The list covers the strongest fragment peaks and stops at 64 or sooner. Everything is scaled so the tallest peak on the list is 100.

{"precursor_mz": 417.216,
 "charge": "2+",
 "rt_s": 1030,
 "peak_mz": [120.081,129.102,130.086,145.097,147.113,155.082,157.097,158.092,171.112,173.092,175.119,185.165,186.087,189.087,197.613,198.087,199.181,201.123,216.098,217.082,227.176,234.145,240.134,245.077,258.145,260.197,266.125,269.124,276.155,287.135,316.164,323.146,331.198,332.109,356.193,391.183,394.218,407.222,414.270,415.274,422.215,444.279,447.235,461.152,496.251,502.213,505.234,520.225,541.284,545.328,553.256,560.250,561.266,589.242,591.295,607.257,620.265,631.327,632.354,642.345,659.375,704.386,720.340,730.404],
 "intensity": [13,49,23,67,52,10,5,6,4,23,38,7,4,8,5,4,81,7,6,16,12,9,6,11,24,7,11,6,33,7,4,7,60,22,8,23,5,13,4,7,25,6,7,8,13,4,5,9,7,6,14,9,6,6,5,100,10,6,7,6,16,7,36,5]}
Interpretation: IISEDEK
Chance of being right: 0.99
Runners-up: -
Modified residues: none
Formula: C35H60N8O15
Theoretical neutral mass: 832.4178 Da
Share of listed intensity explained: 47%
Backbone bonds with an ion: 6 of 6
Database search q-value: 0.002
Organism: Homo sapiens
Measured neutral mass: 832.417 Da
Residues the ladder does not order: none
What each peak is: 129.102 y1-18; 130.086 y1-17; 147.113 y1; 199.181 a2; 227.176 b2; 258.145 y2-18; 276.155 y2; 332.109 internal SED; 391.183 y3; 461.152 internal SEDE; 502.213 y4-18; 520.225 y4; 589.242 y5-18; 607.257 y5; 720.340 y6
Probable co-eluting peptide: TANTLPSK, 2+, precursor 416.23. Ions: 173.092 b2; 234.145 y2; 287.135 b3; 331.198 y3; 444.279 y4; 545.328 y5; 659.375 y6

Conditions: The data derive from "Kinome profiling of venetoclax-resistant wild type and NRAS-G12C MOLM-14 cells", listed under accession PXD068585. Taxonomy: Homo sapiens. Sample conditions: strain: MOLM-14; material: cells; genotype: NRAS G12C; extract: multiplexed kinase inhibitor bead enrichment. The proteins were cleaved with trypsin. Instrument used: Q Exactive HF. Fragmentation used: HCD.